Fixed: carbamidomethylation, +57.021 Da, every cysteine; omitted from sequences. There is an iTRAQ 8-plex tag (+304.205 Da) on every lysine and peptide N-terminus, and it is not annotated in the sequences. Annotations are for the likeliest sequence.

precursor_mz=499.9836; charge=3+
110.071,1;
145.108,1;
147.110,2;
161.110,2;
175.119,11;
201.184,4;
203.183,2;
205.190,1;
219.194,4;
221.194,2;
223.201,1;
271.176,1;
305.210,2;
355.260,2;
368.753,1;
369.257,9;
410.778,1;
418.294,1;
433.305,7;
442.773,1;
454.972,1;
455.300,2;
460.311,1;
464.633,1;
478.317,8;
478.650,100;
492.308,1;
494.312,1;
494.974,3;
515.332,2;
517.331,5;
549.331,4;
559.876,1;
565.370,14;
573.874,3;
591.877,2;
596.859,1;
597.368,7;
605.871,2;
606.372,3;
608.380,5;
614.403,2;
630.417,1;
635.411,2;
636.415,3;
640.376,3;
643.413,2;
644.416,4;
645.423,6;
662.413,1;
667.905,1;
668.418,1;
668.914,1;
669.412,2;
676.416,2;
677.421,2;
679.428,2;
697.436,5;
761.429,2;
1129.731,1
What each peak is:
- y1, 175.119
- y4, 515.332
- y5, 614.403
- y6, 761.429
- b1++, 369.257
- b2++, 442.773
- b3++, 492.308
- b4++, 549.331
- b5++, 605.871
- b6++, 662.413
- y2-NH3, 271.176
- y5-NH3, 597.368
- y6-CH4SO, 697.436
- b5-H2O++, 596.859
- precursor-CH4SO+++, 478.650
- precursor-NH3+++, 494.312
- intact tag, 305.210
Suggested sequence: KM(ox)VNILR
Confidence: 99%
Formula: C52[13C]14H120N18[15N]2O16S
Mass error: -2.2 ppm
Bonds covered: 6 of 6
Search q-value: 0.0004
Protein's organism: Phaeodactylum tricornutum
Order not fixed by the main ion series: none

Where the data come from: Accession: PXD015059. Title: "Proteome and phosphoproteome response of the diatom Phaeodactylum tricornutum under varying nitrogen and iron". The sample under study is from Phaeodactylum tricornutum. Experimental condition: material: cells. Digestion was done with trypsin. Instrument of acquisition: LTQ Orbitrap Velos.